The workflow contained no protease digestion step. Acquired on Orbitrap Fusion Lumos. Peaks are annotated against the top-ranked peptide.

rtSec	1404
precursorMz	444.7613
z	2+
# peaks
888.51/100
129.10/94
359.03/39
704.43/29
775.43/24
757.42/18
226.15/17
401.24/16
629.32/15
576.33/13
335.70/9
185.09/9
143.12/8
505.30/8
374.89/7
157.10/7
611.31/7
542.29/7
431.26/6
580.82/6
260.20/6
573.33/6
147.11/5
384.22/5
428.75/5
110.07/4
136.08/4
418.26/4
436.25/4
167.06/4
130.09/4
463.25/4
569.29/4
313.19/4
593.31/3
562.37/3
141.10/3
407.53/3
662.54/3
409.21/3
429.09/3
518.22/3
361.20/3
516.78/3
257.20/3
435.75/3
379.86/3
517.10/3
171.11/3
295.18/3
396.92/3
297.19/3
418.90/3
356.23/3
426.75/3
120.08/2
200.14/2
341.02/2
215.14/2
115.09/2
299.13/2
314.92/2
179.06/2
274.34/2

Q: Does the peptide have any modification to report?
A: No, none.

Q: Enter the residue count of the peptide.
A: Number of residues: 9.

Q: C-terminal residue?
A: L/I, that is, leucine or isoleucine.

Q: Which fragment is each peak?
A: 157.10 -> a2 | 185.09 -> b2 | 260.20 -> y2 | 295.18 -> b3-H2O | 297.19 -> PKA internal | 313.19 -> b3 | 356.23 -> a4 | 384.22 -> b4 | 401.24 -> y8 2+ | 435.75 -> prec-H2O 2+ | 436.25 -> prec-NH3 2+ | 505.30 -> y5 | 542.29 -> b6 | 576.33 -> y6 | 611.31 -> b7-H2O | 629.32 -> b7 | 704.43 -> y7 | 757.42 -> b8 | 888.51 -> prec

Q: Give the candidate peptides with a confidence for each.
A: SPKAGTSKL
P(correct): 0.99

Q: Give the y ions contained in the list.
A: y2, y5, y6, y7 and y8.

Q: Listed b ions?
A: b2, b3, b4, b6, b7 and b8.